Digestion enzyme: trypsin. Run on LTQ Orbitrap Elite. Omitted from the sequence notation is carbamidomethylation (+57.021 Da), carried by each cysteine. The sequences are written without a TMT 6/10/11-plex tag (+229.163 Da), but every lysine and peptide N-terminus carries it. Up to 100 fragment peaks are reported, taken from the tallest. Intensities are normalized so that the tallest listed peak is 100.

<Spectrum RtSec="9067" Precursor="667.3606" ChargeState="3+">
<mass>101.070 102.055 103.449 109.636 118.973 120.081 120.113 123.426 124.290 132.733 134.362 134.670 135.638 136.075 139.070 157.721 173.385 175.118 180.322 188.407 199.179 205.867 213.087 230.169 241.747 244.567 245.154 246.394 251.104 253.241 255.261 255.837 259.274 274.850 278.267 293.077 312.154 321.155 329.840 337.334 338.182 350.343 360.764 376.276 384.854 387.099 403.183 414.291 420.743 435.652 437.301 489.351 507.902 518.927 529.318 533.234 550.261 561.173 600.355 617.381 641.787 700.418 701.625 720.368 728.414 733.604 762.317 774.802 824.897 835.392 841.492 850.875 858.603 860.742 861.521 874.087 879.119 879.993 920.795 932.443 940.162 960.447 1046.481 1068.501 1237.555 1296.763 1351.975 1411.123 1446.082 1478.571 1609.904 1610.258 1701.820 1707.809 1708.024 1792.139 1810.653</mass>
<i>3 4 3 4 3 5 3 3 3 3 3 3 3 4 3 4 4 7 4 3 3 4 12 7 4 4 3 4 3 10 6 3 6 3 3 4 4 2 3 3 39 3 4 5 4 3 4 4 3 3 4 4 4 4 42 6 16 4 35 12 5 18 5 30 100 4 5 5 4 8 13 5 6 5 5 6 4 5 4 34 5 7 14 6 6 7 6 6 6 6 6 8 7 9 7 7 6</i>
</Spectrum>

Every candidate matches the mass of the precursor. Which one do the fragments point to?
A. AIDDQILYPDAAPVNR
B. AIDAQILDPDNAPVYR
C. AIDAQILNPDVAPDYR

The answer is C, AIDAQILNPDVAPDYR. Matches (b and y ions) = 3 for A, 8 for B and 12 for C.

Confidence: high, 99%
Assigned peaks: 101.070 Q immonium | 136.075 Y immonium | 175.118 y1 | 213.087 internal PD | 230.169 whole tag | 312.154 internal PDV | 321.155 y2-NH3 | 338.182 y2 | 414.291 b2 | 529.318 b3 | 533.234 y4-NH3 | 550.261 y4 | 600.355 b4 | 700.418 a5 | 720.368 y6 | 728.414 b5 | 835.392 y7 | 841.492 b6 | 932.443 y8 | 1046.481 y9